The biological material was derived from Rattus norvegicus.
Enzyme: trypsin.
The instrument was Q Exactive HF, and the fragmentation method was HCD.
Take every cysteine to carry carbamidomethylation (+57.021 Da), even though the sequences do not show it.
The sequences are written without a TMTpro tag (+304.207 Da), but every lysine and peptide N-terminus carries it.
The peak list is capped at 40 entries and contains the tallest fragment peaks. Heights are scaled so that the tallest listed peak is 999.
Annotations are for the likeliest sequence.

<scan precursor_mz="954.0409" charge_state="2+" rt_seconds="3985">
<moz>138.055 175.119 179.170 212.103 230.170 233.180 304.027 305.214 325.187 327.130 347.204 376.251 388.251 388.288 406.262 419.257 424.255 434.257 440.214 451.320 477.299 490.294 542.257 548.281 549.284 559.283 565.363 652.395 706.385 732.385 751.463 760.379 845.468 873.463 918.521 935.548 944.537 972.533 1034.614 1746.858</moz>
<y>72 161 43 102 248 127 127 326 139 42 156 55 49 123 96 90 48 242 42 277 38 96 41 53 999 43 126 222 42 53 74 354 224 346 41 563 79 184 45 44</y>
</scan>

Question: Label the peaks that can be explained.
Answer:
212.10,PN internal
305.21,tag ion
325.19,PNL internal
327.13,DPN internal
406.26,a1
424.26,PNLV internal
434.26,b1
440.21,DPNL internal
451.32,y1
549.28,b2
565.36,y2
652.40,y3
732.39,a4
751.46,y4
760.38,b4
845.47,a5
873.46,b5
918.52,y6-NH3
935.55,y6
944.54,a6
972.53,b6
1034.61,y7

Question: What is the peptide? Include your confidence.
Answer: EDPNLVPSVSNK
How sure: confident, 99%

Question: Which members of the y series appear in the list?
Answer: y1, y2, y3, y4, y6 and y7.

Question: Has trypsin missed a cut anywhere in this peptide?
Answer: No, none.

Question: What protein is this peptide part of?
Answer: Cytochrome c oxidase subunit 5B, mitochondrial (Cox5b, P12075), residues 75 to 86.